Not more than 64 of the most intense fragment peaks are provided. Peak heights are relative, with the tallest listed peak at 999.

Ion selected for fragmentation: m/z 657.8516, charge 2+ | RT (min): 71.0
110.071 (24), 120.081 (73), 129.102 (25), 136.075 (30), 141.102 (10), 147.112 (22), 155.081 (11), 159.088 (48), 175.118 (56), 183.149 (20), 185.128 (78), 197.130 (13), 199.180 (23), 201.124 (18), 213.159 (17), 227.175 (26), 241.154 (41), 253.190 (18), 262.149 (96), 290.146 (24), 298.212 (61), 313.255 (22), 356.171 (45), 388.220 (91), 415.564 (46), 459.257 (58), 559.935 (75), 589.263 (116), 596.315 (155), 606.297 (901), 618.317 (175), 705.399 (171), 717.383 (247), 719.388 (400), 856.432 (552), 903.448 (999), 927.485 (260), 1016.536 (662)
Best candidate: [+27.9949]-VLFAHLPNYGR - 90%
Mods: formylation on the N-terminus; Formula: C62H91N17O15; Theoretical neutral mass: 1313.6881 Da; Error: +0.4 ppm; Backbone bonds with an ion: 6 of 10; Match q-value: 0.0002; Measured neutral mass: 1313.689 Da
Marked peaks:
175.12,y1
606.30,y5
719.39,y6
856.43,y7
927.49,y8
241.15,b2
388.22,b3
459.26,b4
596.32,b5
589.26,y5-NH3
213.16,a2
356.17,int FAH
110.07,Imm-H
120.08,Imm-F
136.08,Imm-Y

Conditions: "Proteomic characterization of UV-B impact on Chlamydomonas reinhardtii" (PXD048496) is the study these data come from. The sample derives from Chlamydomonas reinhardtii. Conditions of this sample: material: cells, membrane-enriched pellet; treatment: UV-B; time: 16 h; medium: High Salt Medium. Enzyme: trypsin. Mass spectrometer used: Q Exactive HF.